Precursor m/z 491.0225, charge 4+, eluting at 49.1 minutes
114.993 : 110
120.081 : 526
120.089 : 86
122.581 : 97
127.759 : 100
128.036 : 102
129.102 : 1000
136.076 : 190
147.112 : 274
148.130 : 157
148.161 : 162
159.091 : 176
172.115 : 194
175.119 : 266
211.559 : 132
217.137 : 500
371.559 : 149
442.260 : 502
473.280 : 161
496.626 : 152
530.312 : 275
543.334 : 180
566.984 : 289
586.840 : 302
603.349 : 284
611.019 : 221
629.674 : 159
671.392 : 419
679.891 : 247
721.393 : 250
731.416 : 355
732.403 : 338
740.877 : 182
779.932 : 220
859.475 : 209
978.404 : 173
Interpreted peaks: 175.12 y1 +R, 603.35 y5, 731.42 y6 +Q, 859.48 y7 +Q, 586.84 y10(2+) +SLL, 679.89 y11(2+) +W, 217.14 a2, 159.09 immonium W
Best match: MLETKWSLLQQQKTAR (90%)
Elemental formula: C86H145N25O25S | Monoisotopic mass: 1960.0564 Da | Bond coverage: 6 of 15 | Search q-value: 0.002 | Source protein: Keratin, type II cytoskeletal 8 (KRT8, P05787) | Neutral mass: 1960.061 Da

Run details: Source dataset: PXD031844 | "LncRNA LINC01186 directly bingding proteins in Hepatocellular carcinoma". The sample comes from Homo sapiens. Sample conditions: strain: HepG2; material: cell lysate; extract: RNA pulldown, in-gel tryptic digest. Digestion enzyme: trypsin. Fragmentation: HCD; instrument: Orbitrap Fusion.